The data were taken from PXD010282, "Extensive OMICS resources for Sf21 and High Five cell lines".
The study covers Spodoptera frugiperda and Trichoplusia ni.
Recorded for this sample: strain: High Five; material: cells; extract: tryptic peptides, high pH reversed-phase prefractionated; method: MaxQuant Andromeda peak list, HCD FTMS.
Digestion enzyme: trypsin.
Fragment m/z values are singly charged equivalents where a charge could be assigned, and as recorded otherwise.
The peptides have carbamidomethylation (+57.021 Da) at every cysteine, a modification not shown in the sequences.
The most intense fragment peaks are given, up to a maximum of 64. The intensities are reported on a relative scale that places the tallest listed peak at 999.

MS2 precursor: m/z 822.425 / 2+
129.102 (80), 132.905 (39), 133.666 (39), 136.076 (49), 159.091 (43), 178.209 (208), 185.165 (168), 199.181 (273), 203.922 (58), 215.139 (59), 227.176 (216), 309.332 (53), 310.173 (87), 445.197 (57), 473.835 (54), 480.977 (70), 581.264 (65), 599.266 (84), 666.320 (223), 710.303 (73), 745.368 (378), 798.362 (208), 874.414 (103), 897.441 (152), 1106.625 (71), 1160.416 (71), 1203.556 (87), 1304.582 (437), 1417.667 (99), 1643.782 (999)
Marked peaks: 745.368 is y7, 874.414 is y8 +E, 1203.556 is y11 +DDV, 1304.582 is y12 +T, 1417.667 is y13 +L, 227.176 is b2 +LI, 129.102 is y1-18, 199.181 is a2, 599.266 is internal PDGTEV
Peptide: LILTDDVEPDGTEVK, probability 90%
PTMs: none; Calculated monoisotopic mass: 1642.8301 Da; Explained intensity: 38%; Backbone bonds with an ion: 5 of 14; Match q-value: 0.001; Organism: Trichoplusia ni